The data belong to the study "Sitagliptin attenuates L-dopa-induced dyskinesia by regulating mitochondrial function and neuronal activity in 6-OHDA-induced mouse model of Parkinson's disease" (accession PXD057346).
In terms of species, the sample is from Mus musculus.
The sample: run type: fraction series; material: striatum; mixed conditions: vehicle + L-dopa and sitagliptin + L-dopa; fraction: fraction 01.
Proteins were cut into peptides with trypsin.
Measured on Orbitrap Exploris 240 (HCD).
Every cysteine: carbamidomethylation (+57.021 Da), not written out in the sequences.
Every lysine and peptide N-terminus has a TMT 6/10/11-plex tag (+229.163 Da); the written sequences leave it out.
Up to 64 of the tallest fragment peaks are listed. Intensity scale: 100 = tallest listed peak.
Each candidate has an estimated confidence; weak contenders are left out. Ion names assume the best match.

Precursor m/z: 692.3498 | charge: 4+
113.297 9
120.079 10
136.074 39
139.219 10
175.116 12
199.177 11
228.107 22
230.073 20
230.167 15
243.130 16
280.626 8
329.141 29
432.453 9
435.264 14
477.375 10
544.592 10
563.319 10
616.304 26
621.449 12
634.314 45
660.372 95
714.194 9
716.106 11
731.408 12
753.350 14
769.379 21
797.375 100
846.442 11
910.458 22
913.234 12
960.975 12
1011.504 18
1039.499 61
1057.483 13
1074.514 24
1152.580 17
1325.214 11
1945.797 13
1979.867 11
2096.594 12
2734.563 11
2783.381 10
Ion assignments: y1+ 175.116, y3+ 435.264, y4+ 563.319, y5+ 660.372, y6+ 731.408, y9+ 1074.514, b4+ 634.314, b5+ 797.375, b6+ 910.458, b7+ 1039.499, b8+ 1152.580, y9-NH3+ 1057.483, b4-H2O+ 616.304, a5+ 769.379, a7+ 1011.504, internal ND 230.073, internal LE 243.130, internal VND 329.141, imm(F) 120.079, imm(Y) 136.074, cleaved tag 230.167
Peptide matches:
1. SDTTYLEILVNDVNDNAPQFLR (prob. 90%)
Mods: only the fixed ones | Formula: C119[13C]4H193N30[15N]O41 | Precursor error: -13.5 ppm | Bonds covered: 11 of 21 | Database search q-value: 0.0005 | Taxon: Mus musculus | Measured neutral mass: 2765.370 Da | Order taken from the database: S1-T4, L9-V13, N14-N16, F20-L21